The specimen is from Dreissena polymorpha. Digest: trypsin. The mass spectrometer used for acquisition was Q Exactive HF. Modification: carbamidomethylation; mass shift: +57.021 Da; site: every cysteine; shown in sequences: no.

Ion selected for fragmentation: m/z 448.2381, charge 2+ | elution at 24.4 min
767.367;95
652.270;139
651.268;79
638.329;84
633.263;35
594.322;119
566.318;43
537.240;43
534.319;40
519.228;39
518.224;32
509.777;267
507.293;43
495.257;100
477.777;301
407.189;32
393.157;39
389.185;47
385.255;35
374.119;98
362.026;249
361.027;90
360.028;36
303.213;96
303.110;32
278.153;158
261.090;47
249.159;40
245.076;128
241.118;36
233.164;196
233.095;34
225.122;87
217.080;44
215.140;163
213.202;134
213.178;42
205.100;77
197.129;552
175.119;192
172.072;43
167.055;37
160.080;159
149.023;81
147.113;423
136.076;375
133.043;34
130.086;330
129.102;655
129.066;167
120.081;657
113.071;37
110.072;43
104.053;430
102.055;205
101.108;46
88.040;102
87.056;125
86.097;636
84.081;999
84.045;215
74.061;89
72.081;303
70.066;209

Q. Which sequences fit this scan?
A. KEMFNVK (98%)

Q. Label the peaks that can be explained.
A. 147.113 (y1) | 507.293 (y4) | 638.329 (y5) | 767.367 (y6) | 389.185 (b3) | 129.102 (y1-18) | 130.086 (y1-17) | 241.118 (b2-17) | 519.228 (b4-17) | 633.263 (b5-17) | 101.108 (a1) | 393.157 (internal MFN) | 72.081 (imm. V) | 84.045 (imm. E-18) | 84.081 (imm. K-17) | 87.056 (imm. N) | 102.055 (imm. E) | 104.053 (imm. M) | 120.081 (imm. F)

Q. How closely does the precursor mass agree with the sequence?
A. theoretical_mz=448.2389; error=-1.9 ppm.

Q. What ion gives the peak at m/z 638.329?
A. The peak at m/z 638.329 is assigned to y5, which represents the last 5 residues (MFNVK), charge 1+.